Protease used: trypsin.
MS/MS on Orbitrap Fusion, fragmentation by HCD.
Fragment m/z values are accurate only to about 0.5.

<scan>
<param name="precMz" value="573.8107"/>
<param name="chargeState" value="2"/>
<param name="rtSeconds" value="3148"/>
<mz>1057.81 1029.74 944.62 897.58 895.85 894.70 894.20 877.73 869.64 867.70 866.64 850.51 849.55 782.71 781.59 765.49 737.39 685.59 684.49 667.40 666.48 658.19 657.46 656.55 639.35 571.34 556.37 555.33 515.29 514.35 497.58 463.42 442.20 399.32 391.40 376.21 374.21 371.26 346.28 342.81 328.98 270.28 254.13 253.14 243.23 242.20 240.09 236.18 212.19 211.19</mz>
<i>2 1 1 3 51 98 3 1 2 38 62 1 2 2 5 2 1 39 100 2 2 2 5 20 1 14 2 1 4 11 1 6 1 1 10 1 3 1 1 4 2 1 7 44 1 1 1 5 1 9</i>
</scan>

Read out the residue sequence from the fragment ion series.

Precursor neutral mass is 1145.607 Da (m/z 573.8107, charge state 2+).

From the N-terminus, the b series, with one proton (1.007) as its origin:
b 514.35: +513.34 = residues not identified by this step
b 571.34: +56.99 = G
b 684.49: +113.15 = L/I
b 781.59: +97.10 = P
b 894.70: +113.11 = L/I
b 1057.81: +163.11 = Y
Last b -> MH+ - H2O (whole peptide): 70.79 = A

Combined: <513.34>GLPLYA. These steps give only the mass of each gap. Any L could be I.

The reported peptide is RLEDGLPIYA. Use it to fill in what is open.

513.34 = RLED (calculated 513.255)
The peptide's calculated mass is 1145.608 Da.

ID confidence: 0.99
Fragment annotation: 253.14 y2 +YA | 463.42 y4 +PI | 514.35 b4 | 571.34 b5 +G | 684.49 b6 +L | 342.81 b6²⁺ | 781.59 b7 +P | 391.40 b7²⁺ | 894.70 b8 +I | 1057.81 b9 +Y | 236.18 y2-NH3 | 667.40 b6-NH3 | 656.55 a6 | 515.29 b4 13C | 685.59 b6 13C | 782.71 b7 13C | 895.85 b8 13C